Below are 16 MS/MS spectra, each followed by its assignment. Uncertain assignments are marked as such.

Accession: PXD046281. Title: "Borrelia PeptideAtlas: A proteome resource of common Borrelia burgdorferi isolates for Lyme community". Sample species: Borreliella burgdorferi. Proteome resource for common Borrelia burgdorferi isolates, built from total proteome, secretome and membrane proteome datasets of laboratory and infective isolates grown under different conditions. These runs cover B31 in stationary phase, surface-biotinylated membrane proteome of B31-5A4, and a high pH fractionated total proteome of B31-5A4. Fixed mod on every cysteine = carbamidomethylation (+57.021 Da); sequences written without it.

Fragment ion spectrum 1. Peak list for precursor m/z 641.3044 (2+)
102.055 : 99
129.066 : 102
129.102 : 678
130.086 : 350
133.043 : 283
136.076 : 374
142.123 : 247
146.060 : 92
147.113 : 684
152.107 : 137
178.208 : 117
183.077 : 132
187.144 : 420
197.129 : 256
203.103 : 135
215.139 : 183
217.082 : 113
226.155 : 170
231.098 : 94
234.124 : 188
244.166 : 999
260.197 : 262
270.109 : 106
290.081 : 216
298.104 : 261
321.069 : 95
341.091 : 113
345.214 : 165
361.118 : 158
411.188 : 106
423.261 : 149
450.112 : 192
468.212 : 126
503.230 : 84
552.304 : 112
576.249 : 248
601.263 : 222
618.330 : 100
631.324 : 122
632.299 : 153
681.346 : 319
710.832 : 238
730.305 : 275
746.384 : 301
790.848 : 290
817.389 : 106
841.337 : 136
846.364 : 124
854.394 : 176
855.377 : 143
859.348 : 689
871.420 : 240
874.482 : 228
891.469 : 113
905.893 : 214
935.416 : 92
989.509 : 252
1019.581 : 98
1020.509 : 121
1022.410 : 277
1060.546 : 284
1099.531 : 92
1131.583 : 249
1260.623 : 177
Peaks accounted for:
- 147.113: y1
- 260.197: y2
- 423.261: y3
- 552.304: y4
- 231.098: b2
- 129.102: y1-18
- 130.086: y1-17
- 203.103: a2
- 632.299: prec-18^2
- 102.055: E immonium
- 136.076: Y immonium
Shortlist: {"TEKKY[Phospho]EYIK": "firm"}

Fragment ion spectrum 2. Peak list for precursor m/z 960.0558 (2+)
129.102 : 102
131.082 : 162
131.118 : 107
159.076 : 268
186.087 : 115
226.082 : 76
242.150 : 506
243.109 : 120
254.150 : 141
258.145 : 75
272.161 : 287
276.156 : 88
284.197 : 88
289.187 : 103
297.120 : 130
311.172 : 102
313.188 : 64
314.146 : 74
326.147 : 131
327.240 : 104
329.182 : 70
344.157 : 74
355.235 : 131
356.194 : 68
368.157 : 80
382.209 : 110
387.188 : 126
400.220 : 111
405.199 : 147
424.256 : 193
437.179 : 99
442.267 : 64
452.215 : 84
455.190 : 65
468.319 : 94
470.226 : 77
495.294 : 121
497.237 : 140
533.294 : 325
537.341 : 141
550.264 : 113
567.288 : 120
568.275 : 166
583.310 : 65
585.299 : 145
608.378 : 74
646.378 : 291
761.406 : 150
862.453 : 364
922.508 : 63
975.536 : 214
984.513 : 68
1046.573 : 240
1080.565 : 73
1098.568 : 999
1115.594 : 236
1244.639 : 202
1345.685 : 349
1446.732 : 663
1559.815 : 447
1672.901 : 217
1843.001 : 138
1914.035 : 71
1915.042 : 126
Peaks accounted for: none
Shortlist: no reliable match

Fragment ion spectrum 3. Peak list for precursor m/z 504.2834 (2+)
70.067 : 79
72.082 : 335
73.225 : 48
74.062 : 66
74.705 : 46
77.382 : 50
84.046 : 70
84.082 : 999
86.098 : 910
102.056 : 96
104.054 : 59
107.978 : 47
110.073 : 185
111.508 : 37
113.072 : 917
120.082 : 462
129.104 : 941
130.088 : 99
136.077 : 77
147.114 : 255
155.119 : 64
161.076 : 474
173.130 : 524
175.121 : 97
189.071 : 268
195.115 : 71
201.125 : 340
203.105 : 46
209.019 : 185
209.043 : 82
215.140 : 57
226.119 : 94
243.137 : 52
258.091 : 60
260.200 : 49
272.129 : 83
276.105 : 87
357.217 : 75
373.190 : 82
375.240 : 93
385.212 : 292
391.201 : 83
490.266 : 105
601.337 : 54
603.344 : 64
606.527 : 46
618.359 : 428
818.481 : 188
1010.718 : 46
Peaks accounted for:
- 147.114: y1
- 260.200: y2
- 375.240: b3
- 129.104: y1-18
- 130.088: y1-17
- 357.217: b3-18
- 72.082: V immonium
- 84.082: K-17 immonium
- 86.098: L/I immonium
- 120.082: F immonium
- 136.077: Y immonium
Shortlist: {"KVFKY[Phospho]LK as its M+2 isotope": "firm"}

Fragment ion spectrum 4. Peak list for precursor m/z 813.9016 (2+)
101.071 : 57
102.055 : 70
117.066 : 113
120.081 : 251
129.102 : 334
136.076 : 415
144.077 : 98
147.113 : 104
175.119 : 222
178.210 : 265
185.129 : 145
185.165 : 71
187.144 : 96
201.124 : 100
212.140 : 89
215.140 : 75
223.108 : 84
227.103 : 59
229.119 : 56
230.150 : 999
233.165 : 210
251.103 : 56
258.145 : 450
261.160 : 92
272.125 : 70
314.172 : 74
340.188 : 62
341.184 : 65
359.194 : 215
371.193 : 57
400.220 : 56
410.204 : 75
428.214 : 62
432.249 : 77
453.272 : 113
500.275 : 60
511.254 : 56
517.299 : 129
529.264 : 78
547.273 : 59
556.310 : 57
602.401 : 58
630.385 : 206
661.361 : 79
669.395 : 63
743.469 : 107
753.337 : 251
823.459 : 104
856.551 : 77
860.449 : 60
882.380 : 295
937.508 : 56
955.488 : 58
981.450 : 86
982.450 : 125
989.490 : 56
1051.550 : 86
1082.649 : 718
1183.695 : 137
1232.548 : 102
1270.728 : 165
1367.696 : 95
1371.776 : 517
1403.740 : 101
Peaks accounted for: none
Shortlist: unassigned

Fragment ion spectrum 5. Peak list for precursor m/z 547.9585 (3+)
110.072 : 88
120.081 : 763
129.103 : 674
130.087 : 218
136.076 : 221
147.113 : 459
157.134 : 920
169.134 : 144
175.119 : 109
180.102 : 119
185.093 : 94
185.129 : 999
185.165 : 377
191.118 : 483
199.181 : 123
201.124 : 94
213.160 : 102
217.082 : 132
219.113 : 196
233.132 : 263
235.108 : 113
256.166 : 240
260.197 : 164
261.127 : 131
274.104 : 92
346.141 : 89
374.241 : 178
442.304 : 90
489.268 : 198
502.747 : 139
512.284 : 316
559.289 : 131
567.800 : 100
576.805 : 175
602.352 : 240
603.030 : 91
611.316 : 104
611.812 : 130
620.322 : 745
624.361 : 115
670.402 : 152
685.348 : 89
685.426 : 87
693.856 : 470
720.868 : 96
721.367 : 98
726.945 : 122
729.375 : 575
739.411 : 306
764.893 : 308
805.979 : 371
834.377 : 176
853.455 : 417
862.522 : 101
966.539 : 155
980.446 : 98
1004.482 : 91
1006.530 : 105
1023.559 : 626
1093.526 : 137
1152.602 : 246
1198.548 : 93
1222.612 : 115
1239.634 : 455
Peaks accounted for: none
Shortlist: no reliable match

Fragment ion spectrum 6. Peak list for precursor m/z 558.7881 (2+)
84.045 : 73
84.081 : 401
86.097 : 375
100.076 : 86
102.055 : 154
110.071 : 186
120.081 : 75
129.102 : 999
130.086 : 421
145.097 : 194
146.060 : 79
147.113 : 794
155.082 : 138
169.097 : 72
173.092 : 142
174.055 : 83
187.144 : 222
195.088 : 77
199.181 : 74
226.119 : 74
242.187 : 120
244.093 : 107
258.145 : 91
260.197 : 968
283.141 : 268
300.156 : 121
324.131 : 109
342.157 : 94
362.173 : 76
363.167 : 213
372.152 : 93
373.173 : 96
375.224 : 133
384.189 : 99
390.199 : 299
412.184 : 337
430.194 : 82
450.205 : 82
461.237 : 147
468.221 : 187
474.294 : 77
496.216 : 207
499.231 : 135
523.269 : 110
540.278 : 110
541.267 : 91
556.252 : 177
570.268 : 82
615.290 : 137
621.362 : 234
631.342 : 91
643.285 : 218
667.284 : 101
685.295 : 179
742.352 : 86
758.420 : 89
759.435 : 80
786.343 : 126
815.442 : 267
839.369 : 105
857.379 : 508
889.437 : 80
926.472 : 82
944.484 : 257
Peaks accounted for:
- 147.113: y1
- 375.224: y3
- 474.294: y4
- 621.362: y5
- 242.187: b2
- 496.216: b4
- 643.285: b5
- 742.352: b6
- 129.102: y1-18
- 130.086: y1-17
- 857.379: y7-18
- 363.167: b6-17^2
- 468.221: a4
- 615.290: a5
- 84.081: K-17 immonium
- 86.097: L/I immonium
- 120.081: F immonium
Shortlist: {"LKS[Phospho]SFVLDK": "tentative", "LKSS[Phospho]FVLDK": "speculative", "LKS[Phospho]SFVDLK": "speculative"}

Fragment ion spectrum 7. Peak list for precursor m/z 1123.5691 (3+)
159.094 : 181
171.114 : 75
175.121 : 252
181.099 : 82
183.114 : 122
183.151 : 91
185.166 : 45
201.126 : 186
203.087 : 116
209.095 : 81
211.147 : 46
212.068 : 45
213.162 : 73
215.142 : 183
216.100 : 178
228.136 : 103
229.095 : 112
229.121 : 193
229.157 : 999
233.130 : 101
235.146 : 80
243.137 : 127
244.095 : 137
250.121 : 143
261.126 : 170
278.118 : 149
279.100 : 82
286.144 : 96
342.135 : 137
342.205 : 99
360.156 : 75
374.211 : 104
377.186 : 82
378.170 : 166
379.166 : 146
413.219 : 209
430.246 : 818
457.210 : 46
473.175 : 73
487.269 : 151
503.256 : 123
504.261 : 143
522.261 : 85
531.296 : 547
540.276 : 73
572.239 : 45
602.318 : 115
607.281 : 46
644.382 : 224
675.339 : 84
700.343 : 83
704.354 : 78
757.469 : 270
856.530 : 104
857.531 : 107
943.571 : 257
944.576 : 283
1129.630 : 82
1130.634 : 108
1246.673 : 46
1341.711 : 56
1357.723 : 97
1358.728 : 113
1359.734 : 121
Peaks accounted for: none
Shortlist: none found

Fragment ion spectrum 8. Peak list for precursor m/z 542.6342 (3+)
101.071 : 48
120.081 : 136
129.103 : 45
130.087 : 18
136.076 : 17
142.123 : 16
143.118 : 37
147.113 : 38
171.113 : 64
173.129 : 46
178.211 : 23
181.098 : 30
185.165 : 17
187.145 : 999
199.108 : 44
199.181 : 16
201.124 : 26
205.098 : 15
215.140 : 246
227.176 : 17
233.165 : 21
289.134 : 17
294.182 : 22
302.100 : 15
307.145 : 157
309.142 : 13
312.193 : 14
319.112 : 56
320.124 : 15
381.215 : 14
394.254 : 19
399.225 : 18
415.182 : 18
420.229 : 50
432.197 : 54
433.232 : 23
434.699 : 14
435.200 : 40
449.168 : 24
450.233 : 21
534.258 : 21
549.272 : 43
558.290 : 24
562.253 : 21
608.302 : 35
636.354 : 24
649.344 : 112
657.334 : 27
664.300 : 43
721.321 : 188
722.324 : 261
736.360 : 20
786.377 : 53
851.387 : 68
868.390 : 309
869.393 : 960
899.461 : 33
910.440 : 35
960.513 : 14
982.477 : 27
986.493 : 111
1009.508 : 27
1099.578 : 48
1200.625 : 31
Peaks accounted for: none
Shortlist: none found

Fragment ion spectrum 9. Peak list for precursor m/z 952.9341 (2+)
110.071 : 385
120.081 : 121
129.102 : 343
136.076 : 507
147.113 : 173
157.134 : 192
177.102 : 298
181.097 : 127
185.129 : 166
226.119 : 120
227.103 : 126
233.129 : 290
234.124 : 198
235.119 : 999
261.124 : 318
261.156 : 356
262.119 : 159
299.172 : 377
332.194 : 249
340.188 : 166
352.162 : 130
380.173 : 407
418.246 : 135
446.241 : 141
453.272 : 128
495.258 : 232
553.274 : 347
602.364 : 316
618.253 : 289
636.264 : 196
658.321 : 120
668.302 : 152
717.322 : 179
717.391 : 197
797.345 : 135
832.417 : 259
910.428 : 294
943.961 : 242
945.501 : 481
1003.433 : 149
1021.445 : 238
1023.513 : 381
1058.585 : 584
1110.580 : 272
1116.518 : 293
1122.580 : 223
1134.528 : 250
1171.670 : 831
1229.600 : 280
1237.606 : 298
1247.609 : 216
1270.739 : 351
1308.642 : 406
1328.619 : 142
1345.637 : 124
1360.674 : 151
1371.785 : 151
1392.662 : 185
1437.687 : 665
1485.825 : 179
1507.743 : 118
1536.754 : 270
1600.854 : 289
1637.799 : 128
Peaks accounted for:
- 602.364: y5
- 717.391: y6
- 832.417: y7
- 945.501: y8
- 1058.585: y9
- 1171.670: y10
- 1270.739: y11
Shortlist: {"[Acetyl]-T[Phospho]DNT[Phospho]VLILDDGKLER as its M+1 isotope": "firm"}

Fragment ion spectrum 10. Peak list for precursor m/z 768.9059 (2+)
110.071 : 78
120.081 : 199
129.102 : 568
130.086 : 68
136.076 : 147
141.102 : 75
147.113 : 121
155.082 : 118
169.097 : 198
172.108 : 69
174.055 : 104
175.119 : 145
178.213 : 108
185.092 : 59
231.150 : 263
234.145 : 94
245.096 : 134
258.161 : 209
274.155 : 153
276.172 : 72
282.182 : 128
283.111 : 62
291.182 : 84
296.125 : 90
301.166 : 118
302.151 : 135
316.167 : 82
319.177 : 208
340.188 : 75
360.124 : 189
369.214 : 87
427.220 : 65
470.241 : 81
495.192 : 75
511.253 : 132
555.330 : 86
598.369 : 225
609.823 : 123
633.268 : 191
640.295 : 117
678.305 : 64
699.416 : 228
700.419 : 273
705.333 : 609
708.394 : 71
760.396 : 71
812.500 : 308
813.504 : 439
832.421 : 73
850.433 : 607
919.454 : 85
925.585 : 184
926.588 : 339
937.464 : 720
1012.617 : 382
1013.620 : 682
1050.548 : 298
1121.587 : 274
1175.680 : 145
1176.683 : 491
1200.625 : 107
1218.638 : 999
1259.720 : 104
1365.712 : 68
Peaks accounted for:
- 147.113: y1
- 700.419: y6
- 813.504: y7
- 926.588: y8
- 1013.620: y9
- 129.102: y1-18
- 130.086: y1-17
- 427.220: b8-98^2
- 760.396: prec-17^2
Shortlist: {"KNNS[Phospho]SILNVNLIK": "good", "KNNSS[Phospho]ILNVNLIK": "speculative"}
The peaks do not settle the modification site.

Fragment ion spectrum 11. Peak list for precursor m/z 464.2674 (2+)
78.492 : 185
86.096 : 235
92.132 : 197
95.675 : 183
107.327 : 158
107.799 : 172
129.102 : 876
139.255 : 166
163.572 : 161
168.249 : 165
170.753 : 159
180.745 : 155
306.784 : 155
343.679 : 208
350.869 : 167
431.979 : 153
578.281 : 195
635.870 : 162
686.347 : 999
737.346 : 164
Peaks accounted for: none
Shortlist: not identified

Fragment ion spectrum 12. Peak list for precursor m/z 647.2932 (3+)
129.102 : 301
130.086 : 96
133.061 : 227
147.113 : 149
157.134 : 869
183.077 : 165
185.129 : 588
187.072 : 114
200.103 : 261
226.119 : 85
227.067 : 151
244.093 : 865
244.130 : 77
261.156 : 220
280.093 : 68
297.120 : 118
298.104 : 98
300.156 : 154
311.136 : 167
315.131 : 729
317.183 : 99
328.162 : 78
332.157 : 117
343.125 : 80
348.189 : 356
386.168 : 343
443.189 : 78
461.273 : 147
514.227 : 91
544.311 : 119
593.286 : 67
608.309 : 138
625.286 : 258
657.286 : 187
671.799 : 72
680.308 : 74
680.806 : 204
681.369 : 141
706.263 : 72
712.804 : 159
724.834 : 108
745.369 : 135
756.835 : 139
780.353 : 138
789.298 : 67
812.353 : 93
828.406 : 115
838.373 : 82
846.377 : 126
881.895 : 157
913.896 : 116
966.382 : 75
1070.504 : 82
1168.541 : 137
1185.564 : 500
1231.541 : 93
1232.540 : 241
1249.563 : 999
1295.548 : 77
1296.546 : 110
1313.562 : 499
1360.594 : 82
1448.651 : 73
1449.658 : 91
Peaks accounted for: none
Shortlist: none found

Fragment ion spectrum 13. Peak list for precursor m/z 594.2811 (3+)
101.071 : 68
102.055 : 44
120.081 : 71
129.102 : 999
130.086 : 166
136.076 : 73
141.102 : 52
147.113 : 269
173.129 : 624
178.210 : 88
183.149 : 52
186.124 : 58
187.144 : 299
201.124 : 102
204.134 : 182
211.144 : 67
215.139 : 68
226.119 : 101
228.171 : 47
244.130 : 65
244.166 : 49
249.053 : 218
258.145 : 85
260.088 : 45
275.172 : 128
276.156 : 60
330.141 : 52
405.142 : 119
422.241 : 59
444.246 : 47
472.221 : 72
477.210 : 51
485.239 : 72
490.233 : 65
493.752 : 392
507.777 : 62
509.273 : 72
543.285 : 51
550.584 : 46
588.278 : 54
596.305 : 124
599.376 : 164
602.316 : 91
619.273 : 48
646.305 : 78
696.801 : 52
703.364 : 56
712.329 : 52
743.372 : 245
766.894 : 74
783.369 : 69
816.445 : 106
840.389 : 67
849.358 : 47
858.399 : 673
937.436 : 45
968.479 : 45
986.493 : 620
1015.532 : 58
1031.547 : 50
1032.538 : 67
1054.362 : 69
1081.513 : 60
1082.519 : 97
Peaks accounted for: none
Shortlist: no reliable match

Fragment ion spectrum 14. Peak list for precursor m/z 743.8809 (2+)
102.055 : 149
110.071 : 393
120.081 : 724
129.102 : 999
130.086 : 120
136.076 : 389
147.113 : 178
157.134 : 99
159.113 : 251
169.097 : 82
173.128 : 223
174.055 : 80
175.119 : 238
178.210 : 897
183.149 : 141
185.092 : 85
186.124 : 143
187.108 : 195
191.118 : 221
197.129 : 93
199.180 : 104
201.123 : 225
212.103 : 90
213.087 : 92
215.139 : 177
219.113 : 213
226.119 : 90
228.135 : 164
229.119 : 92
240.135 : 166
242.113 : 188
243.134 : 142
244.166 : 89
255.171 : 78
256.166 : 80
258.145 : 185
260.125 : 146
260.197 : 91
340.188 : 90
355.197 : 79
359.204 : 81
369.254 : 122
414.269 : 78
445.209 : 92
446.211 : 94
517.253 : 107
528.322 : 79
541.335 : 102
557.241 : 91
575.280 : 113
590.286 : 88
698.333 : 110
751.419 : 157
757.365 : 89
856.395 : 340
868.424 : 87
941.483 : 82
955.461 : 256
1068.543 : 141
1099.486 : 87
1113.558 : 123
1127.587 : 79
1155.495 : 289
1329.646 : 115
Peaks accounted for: none
Shortlist: no reliable match

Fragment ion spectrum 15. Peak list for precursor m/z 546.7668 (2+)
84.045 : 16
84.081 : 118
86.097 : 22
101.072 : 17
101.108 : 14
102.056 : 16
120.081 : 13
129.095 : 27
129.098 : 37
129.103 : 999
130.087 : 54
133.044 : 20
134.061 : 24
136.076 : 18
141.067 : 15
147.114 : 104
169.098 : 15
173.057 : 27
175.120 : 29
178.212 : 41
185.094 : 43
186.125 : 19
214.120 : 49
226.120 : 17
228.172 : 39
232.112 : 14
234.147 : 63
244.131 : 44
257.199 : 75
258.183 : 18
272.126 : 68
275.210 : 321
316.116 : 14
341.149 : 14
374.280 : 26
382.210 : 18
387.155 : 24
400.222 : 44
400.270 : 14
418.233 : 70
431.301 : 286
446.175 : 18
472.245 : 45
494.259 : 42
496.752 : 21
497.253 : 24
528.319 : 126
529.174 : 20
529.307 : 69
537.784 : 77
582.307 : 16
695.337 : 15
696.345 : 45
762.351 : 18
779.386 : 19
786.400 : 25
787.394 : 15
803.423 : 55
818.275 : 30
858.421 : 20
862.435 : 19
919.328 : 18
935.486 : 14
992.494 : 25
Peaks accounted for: none
Shortlist: unidentified

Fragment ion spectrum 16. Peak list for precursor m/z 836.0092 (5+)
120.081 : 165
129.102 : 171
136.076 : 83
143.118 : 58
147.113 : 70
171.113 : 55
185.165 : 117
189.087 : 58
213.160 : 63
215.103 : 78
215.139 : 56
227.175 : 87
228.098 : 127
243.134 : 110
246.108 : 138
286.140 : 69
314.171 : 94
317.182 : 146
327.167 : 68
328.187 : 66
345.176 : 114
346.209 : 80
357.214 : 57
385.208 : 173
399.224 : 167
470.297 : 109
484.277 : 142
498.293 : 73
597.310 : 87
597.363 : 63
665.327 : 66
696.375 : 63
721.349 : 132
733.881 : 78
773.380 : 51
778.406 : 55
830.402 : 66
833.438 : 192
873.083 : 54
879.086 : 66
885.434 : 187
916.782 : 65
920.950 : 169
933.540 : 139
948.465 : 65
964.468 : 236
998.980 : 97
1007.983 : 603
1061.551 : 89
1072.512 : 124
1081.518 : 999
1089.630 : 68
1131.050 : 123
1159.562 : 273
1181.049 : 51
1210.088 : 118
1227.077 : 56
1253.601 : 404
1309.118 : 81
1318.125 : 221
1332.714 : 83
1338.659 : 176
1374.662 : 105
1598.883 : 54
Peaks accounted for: none
Shortlist: no peptide assigned